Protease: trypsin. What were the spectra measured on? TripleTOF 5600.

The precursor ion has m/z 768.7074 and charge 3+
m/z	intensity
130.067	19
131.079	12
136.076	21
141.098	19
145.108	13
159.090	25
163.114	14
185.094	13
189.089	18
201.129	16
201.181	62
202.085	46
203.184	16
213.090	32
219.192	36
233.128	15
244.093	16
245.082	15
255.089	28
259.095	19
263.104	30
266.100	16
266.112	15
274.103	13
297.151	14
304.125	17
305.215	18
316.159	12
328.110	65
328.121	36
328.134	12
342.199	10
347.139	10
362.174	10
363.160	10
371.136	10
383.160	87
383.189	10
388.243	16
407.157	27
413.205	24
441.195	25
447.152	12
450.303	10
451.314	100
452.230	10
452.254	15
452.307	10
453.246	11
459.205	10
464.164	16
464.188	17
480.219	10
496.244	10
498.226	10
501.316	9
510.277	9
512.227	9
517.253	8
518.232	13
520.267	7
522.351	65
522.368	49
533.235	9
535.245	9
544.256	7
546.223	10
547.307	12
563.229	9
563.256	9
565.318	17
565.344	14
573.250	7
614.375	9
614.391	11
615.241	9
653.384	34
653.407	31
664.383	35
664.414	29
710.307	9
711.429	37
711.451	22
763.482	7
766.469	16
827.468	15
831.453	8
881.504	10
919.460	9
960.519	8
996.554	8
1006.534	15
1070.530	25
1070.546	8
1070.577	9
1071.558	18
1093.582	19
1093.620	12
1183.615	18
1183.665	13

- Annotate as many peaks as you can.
  y1 at 451.31; y2 at 522.35; y3 at 653.41; y4 at 766.47; y5 at 881.50; y6 at 996.55; y7 at 1093.58; y7^2 at 547.31; b2 at 202.09; b5 at 563.26; b6 at 710.31; b4-NH3 at 447.15; b5-NH3 at 546.22; W immonium at 159.09

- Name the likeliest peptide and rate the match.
  SNFDVFDWSIPDDLMAK(+304.21)
Match confidence: firm, 99%
Also possible: none found

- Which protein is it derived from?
  NADP-dependent oxidoreductase domain-containing protein (Ahy_A02g007102, A0A445EBL3), residues 265 to 281; number of other genes with the same peptide: 1.

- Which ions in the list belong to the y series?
  y1, y2, y3, y4, y5, y6 and y7.